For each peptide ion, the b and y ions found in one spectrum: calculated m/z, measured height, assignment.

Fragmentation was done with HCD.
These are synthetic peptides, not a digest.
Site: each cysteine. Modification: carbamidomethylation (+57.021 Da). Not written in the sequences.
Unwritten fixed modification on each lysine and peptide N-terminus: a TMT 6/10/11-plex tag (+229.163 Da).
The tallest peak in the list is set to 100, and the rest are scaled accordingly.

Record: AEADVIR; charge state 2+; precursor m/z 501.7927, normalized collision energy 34
175.12: 14 y_1, 301.21: 2 b_1
387.27: 17 y_3, 430.25: 2 b_2
501.29: 9 b_3, 502.30: 100 y_4
573.34: 2 y_5, 616.31: 17 b_4
715.38: 8 b_5, 828.47: 3 b_6

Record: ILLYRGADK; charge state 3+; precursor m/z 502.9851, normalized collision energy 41
343.25: 60 b_1, 376.28: 84 y_1
388.23: 5 y_5^2+, 444.80: 14 b_5^2+
456.34: 100 b_2, 469.77: 5 y_6^2+
473.31: 5 b_6^2+, 491.30: 35 y_2
508.83: 3 b_7^2+, 526.31: 9 y_7^2+
562.34: 17 y_3, 566.34: 48 b_8^2+
569.42: 89 b_3, 582.85: 27 y_8^2+
619.36: 74 y_4, 732.49: 19 b_4
775.46: 1 y_5, 938.53: 2 y_6
1051.61: 2 y_7, 1131.67: 2 b_8
1164.69: 2 y_8

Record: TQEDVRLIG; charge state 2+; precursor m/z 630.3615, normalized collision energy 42
189.12: 4 y_2, 331.22: 13 b_1
458.31: 5 y_4, 459.28: 11 b_2
479.76: 22 b_6^2+, 536.30: 3 b_7^2+
557.38: 100 y_5, 588.32: 15 b_3
672.40: 6 y_6, 703.35: 75 b_4
802.41: 11 b_5, 929.51: 5 y_8

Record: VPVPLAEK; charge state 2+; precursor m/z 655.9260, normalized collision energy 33
329.24: 100 b_1, 376.28: 9 y_1
393.75: 15 y_5^2+, 426.29: 2 b_2
491.81: 3 y_7^2+, 505.32: 5 y_2
525.36: 16 b_3, 576.36: 7 y_3
689.44: 2 y_4, 735.50: 1 b_5
786.49: 31 y_5, 806.53: 1 b_6
885.56: 2 y_6, 935.58: 2 b_7
982.61: 65 y_7

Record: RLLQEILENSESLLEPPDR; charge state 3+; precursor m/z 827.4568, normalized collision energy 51
175.12: 100 y_1, 193.64: 20 b_1^2+
250.18: 6 b_2^2+, 290.15: 8 y_2
306.72: 9 b_3^2+, 370.75: 31 b_4^2+
386.27: 27 b_1, 387.20: 22 y_3
435.27: 64 b_5^2+, 484.25: 64 y_4
491.82: 15 b_6^2+, 499.36: 8 b_2
548.36: 6 b_7^2+, 612.44: 27 b_3
612.88: 6 b_8^2+, 613.29: 2 y_5
669.90: 1 b_9^2+, 726.38: 3 y_6
740.50: 20 b_4, 869.54: 44 b_5
926.49: 2 y_8, 982.62: 8 b_6
1095.71: 2 b_7, 1224.75: 2 b_8

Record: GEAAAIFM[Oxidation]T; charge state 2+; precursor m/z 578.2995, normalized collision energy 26
267.10: 16 y_2, 414.17: 11 y_3
487.27: 2 b_3, 558.31: 8 b_4
629.35: 51 b_5, 742.43: 100 b_6
889.50: 44 b_7

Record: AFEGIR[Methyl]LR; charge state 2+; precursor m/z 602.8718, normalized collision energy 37
175.12: 90 y_1, 288.20: 33 y_2
301.21: 100 b_1, 314.72: 9 y_5^2+
448.28: 42 b_2, 452.77: 4 y_7^2+
458.32: 5 y_3, 459.27: 52 b_6^2+
515.82: 31 b_7^2+, 577.32: 88 b_3
628.43: 44 y_5, 634.34: 63 b_4
747.42: 53 b_5, 757.47: 9 y_6
904.54: 18 y_7, 917.54: 8 b_6

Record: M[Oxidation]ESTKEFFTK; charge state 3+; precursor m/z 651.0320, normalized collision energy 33
376.28: 62 y_1, 377.21: 24 b_1
477.32: 50 y_2, 506.25: 20 b_2
526.30: 34 b_5^2+, 590.82: 62 b_6^2+
593.28: 9 b_3, 624.39: 92 y_3
664.35: 46 b_7^2+, 679.91: 47 y_7^2+
723.42: 81 y_8^2+, 737.89: 27 b_8^2+
771.46: 60 y_4, 787.95: 100 y_9^2+
900.50: 20 y_5, 1574.88: 9 y_9